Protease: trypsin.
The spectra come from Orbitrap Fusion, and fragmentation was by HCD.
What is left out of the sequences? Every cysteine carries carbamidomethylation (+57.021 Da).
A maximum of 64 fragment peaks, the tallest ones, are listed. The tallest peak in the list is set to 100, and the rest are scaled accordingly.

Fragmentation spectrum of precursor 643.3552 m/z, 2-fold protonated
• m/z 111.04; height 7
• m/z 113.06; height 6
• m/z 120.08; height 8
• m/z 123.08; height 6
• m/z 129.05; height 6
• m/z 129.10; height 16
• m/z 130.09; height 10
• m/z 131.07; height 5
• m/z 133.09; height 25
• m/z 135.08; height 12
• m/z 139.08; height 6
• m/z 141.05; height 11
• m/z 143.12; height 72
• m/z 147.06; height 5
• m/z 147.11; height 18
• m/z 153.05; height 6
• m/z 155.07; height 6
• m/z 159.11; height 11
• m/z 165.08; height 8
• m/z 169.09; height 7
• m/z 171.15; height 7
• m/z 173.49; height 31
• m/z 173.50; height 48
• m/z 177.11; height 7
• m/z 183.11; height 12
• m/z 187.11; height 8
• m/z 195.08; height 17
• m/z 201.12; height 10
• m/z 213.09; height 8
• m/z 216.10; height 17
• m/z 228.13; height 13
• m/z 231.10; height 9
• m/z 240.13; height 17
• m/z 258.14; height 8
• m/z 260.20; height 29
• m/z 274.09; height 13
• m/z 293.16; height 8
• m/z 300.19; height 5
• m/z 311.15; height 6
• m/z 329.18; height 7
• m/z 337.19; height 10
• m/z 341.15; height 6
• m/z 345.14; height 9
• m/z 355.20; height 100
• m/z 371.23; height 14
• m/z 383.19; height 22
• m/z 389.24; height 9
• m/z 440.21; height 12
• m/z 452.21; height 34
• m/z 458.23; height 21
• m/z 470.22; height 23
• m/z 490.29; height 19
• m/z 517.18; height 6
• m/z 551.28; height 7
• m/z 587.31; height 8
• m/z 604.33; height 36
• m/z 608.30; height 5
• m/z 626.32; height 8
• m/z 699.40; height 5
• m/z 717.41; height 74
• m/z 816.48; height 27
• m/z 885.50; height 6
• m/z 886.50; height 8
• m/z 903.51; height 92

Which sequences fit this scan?
[Gln->pyro-Glu]-QTGISVLNTEIK
Estimated confidence: very strong, 99%

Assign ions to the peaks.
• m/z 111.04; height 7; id n/a
• m/z 113.06; height 6; id n/a
• m/z 120.08; height 8; id n/a
• m/z 123.08; height 6; id n/a
• m/z 129.05; height 6; id n/a
• m/z 129.10; height 16; id y1-H2O
• m/z 130.09; height 10; id y1-NH3
• m/z 131.07; height 5; id n/a
• m/z 133.09; height 25; id n/a
• m/z 135.08; height 12; id n/a
• m/z 139.08; height 6; id n/a
• m/z 141.05; height 11; id n/a
• m/z 143.12; height 72; id n/a
• m/z 147.06; height 5; id n/a
• m/z 147.11; height 18; id y1
• m/z 153.05; height 6; id n/a
• m/z 155.07; height 6; id n/a
• m/z 159.11; height 11; id internal SV-CO
• m/z 165.08; height 8; id n/a
• m/z 169.09; height 7; id n/a
• m/z 171.15; height 7; id n/a
• m/z 173.49; height 31; id n/a
• m/z 173.50; height 48; id n/a
• m/z 177.11; height 7; id n/a
• m/z 183.11; height 12; id internal IS-H2O
• m/z 187.11; height 8; id internal SV
• m/z 195.08; height 17; id b2-H2O
• m/z 201.12; height 10; id internal IS
• m/z 213.09; height 8; id b2
• m/z 216.10; height 17; id internal NT
• m/z 228.13; height 13; id internal LN
• m/z 231.10; height 9; id internal TE
• m/z 240.13; height 17; id internal GIS-H2O
• m/z 258.14; height 8; id internal GIS
• m/z 260.20; height 29; id y2
• m/z 274.09; height 13; id n/a
• m/z 293.16; height 8; id n/a
• m/z 300.19; height 5; id internal ISV
• m/z 311.15; height 6; id n/a
• m/z 329.18; height 7; id internal LNT
• m/z 337.19; height 10; id n/a
• m/z 341.15; height 6; id n/a
• m/z 345.14; height 9; id internal NTE
• m/z 355.20; height 100; id a4
• m/z 371.23; height 14; id y3-H2O
• m/z 383.19; height 22; id b4
• m/z 389.24; height 9; id y3
• m/z 440.21; height 12; id n/a
• m/z 452.21; height 34; id b5-H2O
• m/z 458.23; height 21; id internal LNTE
• m/z 470.22; height 23; id b5
• m/z 490.29; height 19; id y4
• m/z 517.18; height 6; id n/a
• m/z 551.28; height 7; id b6-H2O
• m/z 587.31; height 8; id y5-NH3
• m/z 604.33; height 36; id y5
• m/z 608.30; height 5; id n/a
• m/z 626.32; height 8; id n/a
• m/z 699.40; height 5; id y6-H2O
• m/z 717.41; height 74; id y6
• m/z 816.48; height 27; id y7
• m/z 885.50; height 6; id y8-H2O
• m/z 886.50; height 8; id n/a
• m/z 903.51; height 92; id y8

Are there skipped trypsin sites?
No site was missed.

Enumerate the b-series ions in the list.
b2, b4 and b5.

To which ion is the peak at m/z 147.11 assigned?
m/z 147.11 is due to y1, that is, the last residue (K), charge 1+.

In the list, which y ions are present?
y1, y2, y3, y4, y5, y6, y7 and y8.